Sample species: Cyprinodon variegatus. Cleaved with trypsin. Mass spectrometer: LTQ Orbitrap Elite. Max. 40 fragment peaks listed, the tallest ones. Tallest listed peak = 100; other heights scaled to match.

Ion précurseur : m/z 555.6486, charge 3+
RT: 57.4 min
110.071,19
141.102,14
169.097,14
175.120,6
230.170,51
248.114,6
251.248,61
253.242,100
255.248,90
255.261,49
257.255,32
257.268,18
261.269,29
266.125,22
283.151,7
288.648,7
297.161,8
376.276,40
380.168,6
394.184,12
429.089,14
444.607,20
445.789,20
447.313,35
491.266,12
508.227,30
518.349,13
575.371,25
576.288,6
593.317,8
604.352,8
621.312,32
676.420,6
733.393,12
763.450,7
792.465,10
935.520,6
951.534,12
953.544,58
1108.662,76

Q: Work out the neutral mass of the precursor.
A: Taking the proton mass 1.00728 off the m/z and then multiplying by 3 gives 1663.924 Da.

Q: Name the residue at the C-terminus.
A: Residue: lysine (K).

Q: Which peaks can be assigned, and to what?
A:
- y(1), 376.276
- y(2), 447.313
- y(3), 518.349
- y(4), 575.371
- y(5), 676.420
- y(6), 763.450
- b(3), 266.125
- b(4), 394.184
- b(5), 508.227
- b(6), 621.312
- b(3)-18, 248.114
- a(6), 593.317
- internal HQN, 380.168
- immonium H, 110.071
- cleaved tag, 230.170

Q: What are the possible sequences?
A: GAHQNIIPASTGAAK[TMT6plex], probability 0.99